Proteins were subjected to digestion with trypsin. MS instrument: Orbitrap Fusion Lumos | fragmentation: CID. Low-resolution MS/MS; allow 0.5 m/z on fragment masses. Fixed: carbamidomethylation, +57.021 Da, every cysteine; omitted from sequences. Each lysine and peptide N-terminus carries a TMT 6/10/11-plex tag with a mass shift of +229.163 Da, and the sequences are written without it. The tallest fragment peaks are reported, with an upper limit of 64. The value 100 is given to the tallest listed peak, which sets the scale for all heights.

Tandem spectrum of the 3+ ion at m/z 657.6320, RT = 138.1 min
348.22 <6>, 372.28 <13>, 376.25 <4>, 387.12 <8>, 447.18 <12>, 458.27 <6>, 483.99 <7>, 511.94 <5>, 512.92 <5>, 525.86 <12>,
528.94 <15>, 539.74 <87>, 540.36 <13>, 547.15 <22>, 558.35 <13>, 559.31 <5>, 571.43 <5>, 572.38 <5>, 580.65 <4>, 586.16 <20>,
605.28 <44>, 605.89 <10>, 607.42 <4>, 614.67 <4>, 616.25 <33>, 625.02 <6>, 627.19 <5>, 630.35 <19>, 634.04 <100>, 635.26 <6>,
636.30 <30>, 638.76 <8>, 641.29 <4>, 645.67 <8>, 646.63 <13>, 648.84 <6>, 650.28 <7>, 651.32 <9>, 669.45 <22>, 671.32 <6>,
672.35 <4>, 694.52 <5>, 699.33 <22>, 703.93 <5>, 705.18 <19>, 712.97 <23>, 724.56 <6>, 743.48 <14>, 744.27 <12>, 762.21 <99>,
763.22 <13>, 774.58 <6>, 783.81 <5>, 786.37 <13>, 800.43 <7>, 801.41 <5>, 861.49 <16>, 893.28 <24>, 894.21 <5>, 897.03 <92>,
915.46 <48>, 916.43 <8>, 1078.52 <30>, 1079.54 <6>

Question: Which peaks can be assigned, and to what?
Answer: 387.12 y3, 447.18 y8(2+), 528.94 y9(2+), 539.74 b8(2+), 547.15 y4, 586.16 y10(2+), 605.28 b9(2+), 614.67 y11(2+), 630.35 b4, 634.04 b10(2+) or y5, 669.45 b11(2+), 671.32 y12(2+), 703.93 b12-18(2+), 705.18 y6, 712.97 b12(2+), 743.48 b5, 762.21 y7, 763.22 y7 M+1, 783.81 b13-18(2+), 800.43 b6, 801.41 b6 M+1, 861.49 b14(2+), 893.28 y8, 894.21 y8 M+1, 897.03 b15(2+), 915.46 b7, 916.43 b7 M+1, 1078.52 b8, 1079.54 b8 M+1

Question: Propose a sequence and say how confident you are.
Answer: VVMALGDYMGASCHAC
Chance of being right: 99%

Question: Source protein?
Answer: Eukaryotic initiation factor 4A-I (EIF4A1, P60842), residues 119 to 134.

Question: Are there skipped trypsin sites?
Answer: No missed cleavages.

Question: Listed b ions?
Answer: b4, b5, b6, b7, b8, b9, b11, b12, b14 and b15.

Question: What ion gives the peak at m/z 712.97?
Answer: Assignment for m/z 712.97: b12(2+), i.e. the first 12 residues (VVMALGDYMGAS), charge 2+.